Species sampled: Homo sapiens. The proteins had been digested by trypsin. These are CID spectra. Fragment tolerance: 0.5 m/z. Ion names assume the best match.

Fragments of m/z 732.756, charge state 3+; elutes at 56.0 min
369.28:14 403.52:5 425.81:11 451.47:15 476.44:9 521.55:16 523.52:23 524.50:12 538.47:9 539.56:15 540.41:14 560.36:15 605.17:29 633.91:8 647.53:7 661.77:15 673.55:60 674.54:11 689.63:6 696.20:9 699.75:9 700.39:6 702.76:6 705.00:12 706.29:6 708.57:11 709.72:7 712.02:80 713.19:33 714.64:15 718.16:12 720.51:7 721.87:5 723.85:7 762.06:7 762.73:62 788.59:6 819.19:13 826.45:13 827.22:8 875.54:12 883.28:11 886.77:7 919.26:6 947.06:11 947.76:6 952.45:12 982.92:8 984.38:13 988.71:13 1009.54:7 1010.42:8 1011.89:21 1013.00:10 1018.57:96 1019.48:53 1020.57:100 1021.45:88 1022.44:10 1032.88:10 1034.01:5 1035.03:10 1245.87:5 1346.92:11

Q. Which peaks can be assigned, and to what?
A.
mz,ion
762.73,b8²⁺
673.55,y5
605.17,b5²⁺
1011.89,b12²⁺
661.77,b6²⁺
560.36,y4
988.71,y8
819.19,b9²⁺
875.54,y7
705.00,b7²⁺
883.28,b10²⁺
1346.92,y11
947.06,b11²⁺
674.54,y5 iso1
476.44,b3²⁺
696.20,b7-H2O²⁺
788.59,y6
1245.87,y10

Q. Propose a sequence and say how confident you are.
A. (+304.21)-K(+304.21)ITQELSDLQQER
Posterior probability: 99%
Close rivals: none

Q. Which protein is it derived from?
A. CDK5 regulatory subunit-associated protein 2 (CDK5RAP2, Q96SN8), residues 403 to 415.

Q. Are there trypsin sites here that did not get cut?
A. 1 missed: after K1.

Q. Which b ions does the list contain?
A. b3, b5, b6, b7, b8, b9, b10, b11 and b12.